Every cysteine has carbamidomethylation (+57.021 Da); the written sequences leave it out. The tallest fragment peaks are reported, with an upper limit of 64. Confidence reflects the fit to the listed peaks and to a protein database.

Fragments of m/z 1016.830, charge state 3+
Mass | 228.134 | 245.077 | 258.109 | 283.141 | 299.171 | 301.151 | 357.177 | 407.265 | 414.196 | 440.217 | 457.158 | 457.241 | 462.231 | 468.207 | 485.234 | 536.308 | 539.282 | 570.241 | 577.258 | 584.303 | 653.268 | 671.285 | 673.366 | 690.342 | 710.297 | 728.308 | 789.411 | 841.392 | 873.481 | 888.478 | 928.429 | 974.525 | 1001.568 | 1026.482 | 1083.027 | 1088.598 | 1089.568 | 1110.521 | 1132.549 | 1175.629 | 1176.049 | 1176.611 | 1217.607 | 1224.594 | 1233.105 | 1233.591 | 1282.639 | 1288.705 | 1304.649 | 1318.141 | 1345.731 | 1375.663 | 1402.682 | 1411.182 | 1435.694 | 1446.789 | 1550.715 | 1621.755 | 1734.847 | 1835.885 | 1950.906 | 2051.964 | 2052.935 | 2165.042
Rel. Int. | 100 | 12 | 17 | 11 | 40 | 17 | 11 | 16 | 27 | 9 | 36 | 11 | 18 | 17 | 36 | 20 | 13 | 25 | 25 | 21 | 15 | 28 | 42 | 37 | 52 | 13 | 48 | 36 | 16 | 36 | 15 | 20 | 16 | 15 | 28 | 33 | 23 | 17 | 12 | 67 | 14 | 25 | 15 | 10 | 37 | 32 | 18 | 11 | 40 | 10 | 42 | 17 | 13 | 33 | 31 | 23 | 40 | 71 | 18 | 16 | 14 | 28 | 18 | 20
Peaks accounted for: b2 228.134 | y14 1621.755 | y5 673.366 | y11 1304.649 | b3 299.171 | y13 1550.715 | y22^2 1233.105 | b5 485.234 | y26^2 1411.182 | y12 1435.694 | y18 2051.964 | y19^2 1083.027 | b4 414.196 | y9 1089.568 | b6 584.303 | y8 974.525 | y4 536.308 | y19 2165.042 | y15 1734.847 | y23^2 1282.639 | y25^2 1375.663 | internal-VNS 301.151 | internal-ADA 258.109 | b5-17 468.207 | y3 407.265 | y7 873.481 | y16 1835.885 | y18^2 1026.482 | y10 1217.607 | y17 1950.906 | y26-17^2 1402.682 | y20^2 1132.549 | a5 457.241 | internal-VNS-18 283.141 | internal-ADAV 357.177 | y22-17^2 1224.594 | y24^2 1318.141
Interpretation: NIADAVNSVLTDTIADMSQDTSIHEFIK
Confidence in the match: firm, 99%
Not ruled out: none
Formula: C130H210N34O48S; Calculated mass: 3047.4757 Da; Share of listed intensity explained: 57%; Backbone bonds with an ion: 22 of 27; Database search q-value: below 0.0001; Source protein: Uncharacterized lipoprotein YajG (yajG, P0ADA5); Protein positions: 161-188; Protein's organism: Escherichia coli

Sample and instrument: The biological material was derived from Escherichia coli. Experimental condition: strain: K-12; material: cell pellet; medium: M9 minimal medium with glucose. Enzyme: trypsin. Peptides were fragmented with HCD and the spectra were recorded on Q Exactive Plus.